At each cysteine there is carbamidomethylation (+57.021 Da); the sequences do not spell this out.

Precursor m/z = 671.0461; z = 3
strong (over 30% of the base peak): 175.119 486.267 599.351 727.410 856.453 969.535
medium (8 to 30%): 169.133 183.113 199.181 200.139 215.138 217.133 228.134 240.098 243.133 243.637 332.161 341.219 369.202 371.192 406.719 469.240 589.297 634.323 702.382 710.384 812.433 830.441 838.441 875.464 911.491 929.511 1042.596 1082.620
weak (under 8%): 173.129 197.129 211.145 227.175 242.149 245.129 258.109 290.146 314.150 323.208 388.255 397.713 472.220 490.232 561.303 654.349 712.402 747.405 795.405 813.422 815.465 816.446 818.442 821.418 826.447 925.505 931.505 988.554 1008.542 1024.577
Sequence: QVLPFSTGVILEQLPVDR
Confidence: high
PTMs: none
Molecular formula: C92H151N23O27
Mass error: +0.7 ppm
Organism: Cupriavidus metallidurans
Observed mass: 2010.116 Da
Fragment ions:
  486.267 y4
  856.453 y7
  969.535 y8
  175.119 y1
  727.410 y6
  599.351 y5
  830.441 b8
  929.511 b9
  228.134 b2
  200.139 a2
  1082.620 y9
  469.240 y4-NH3
  589.297 internal PFSTGV
  243.637 y4++
  710.384 y6-NH3
  217.133 internal PF-CO
  341.219 b3
  911.491 b9-H2O
  243.133 internal LE
  371.192 internal LEQ
  812.433 b8-H2O
  199.181 internal IL-CO
  215.138 internal LE-CO
  169.133 internal PV-CO
  240.098 internal EQ-H2O
  1042.596 b10
  838.441 y7-H2O
  332.161 internal PFS
  197.129 internal PV
  1024.577 b10-H2O
  323.208 b3-H2O
  245.129 internal PF
  490.232 internal PFSTG
  227.175 internal IL
  258.109 internal EQ
  290.146 y2
  242.149 internal QL
  314.150 internal PFS-H2O
  211.145 internal LP
Probably co-isolated: AKAEQALNVTLGAIMDAVAK, 3+, precursor 672.04. Ions: y4 388.255, y6 634.323, b7 712.402, y7 747.405, y8 818.442, b8 826.447, y9 875.464, b9 925.505, y10 988.554

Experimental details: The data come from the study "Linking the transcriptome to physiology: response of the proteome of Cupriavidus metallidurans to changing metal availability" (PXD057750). The sample under study is from Cupriavidus metallidurans CH34. Conditions of this sample: medium: Tris-buffered mineral salt medium with sodium gluconate. Enzyme used for proteolysis: trypsin. Tandem mass spectra were obtained on Orbitrap Exploris 480 by means of HCD fragmentation.